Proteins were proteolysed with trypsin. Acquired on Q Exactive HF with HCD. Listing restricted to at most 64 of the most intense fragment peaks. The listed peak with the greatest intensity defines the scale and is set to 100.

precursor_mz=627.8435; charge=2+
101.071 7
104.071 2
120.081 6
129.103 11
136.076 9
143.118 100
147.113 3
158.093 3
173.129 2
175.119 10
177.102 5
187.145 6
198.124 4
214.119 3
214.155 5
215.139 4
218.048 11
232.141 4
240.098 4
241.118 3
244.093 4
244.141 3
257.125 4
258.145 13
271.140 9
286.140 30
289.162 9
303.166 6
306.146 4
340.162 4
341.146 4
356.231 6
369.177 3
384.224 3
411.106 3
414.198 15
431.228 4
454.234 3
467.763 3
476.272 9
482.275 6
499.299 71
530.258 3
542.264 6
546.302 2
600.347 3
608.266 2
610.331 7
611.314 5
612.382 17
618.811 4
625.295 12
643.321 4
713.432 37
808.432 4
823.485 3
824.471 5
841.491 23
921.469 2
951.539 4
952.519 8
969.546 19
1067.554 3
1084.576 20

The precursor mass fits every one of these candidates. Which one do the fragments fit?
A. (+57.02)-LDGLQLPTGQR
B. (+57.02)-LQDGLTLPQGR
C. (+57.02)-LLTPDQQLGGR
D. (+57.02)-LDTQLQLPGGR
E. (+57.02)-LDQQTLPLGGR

Answer: E
Matched b and y ions: 5 for A, 5 for B, 4 for C, 7 for D and 12 for E.

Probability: 0.85
Peak labels: 101.071: Q immonium | 143.118: a(1) | 158.093: y(1)-NH3 | 175.119: y(1) | 187.145: int TL-CO | 215.139: int TL | 232.141: y(2) | 244.093: int DQ | 257.125: int QQ | 258.145: a(2) | 286.140: b(2) | 289.162: y(3) | 414.198: b(3) | 476.272: y(9)-H2O 2+ | 482.275: y(5)-NH3 | 499.299: y(5) | 542.264: b(4) | 612.382: y(6) | 625.295: b(5)-H2O | 713.432: y(7) | 823.485: y(8)-H2O | 824.471: y(8)-NH3 | 841.491: y(8) | 951.539: y(9)-H2O | 952.519: y(9)-NH3 | 969.546: y(9) | 1067.554: y(10)-NH3 | 1084.576: y(10)